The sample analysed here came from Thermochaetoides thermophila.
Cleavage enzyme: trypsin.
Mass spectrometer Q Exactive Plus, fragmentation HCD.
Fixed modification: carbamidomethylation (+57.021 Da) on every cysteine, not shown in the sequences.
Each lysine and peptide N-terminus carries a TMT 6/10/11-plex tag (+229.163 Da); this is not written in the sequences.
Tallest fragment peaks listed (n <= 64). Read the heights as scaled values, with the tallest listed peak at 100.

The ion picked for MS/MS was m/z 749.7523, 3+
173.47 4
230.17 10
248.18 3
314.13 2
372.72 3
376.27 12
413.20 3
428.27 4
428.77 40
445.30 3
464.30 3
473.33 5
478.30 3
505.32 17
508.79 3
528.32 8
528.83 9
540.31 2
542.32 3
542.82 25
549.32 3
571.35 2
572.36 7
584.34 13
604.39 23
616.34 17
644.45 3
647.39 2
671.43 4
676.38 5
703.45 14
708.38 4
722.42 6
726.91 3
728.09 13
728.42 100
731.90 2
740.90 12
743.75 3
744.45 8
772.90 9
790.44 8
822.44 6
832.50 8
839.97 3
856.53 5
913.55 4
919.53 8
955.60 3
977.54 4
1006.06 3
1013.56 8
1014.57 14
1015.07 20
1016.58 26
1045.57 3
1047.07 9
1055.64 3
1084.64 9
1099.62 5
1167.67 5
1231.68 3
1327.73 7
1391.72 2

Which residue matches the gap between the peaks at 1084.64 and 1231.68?
The spacing of 147.04 matches methionine (M) with oxidation, whose residue mass is 147.04.

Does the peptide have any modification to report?
Yes, record oxidation on M7.

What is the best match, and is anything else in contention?
GKPDVEM[Oxidation]PSEVVEK
Confidence: 0.99

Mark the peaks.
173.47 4 unassigned
230.17 10 whole tag
248.18 3 unassigned
314.13 2 int(PSE)
372.72 3 unassigned
376.27 12 y1+
413.20 3 int(PSEV)
428.27 4 unassigned
428.77 40 b4++
445.30 3 unassigned
464.30 3 unassigned
473.33 5 unassigned
478.30 3 b5++
505.32 17 y2+
508.79 3 y7++
528.32 8 unassigned
528.83 9 unassigned
540.31 2 unassigned
542.32 3 unassigned
542.82 25 b6++
549.32 3 unassigned
571.35 2 unassigned
572.36 7 unassigned
584.34 13 unassigned
604.39 23 y3+
616.34 17 b7++
644.45 3 b2+
647.39 2 unassigned
671.43 4 unassigned
676.38 5 unassigned
703.45 14 y4+
708.38 4 b9++
722.42 6 unassigned
726.91 3 unassigned
728.09 13 unassigned
728.42 100 prec-CH4SO+++
731.90 2 unassigned
740.90 12 unassigned
743.75 3 prec-H2O+++
744.45 8 unassigned
772.90 9 b10++
790.44 8 unassigned
822.44 6 b11++
832.50 8 y5+
839.97 3 unassigned
856.53 5 b4+
913.55 4 unassigned
919.53 8 y6+
955.60 3 b5+
977.54 4 unassigned
1006.06 3 unassigned
1013.56 8 unassigned
1014.57 14 unassigned
1015.07 20 unassigned
1016.58 26 y7+
1045.57 3 unassigned
1047.07 9 unassigned
1055.64 3 unassigned
1084.64 9 b6+
1099.62 5 y8-CH4SO+
1167.67 5 b7-CH4SO+
1231.68 3 b7+
1327.73 7 y10-CH4SO+
1391.72 2 y10+

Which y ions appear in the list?
y1, y2, y3, y4, y5, y6, y7 and y10.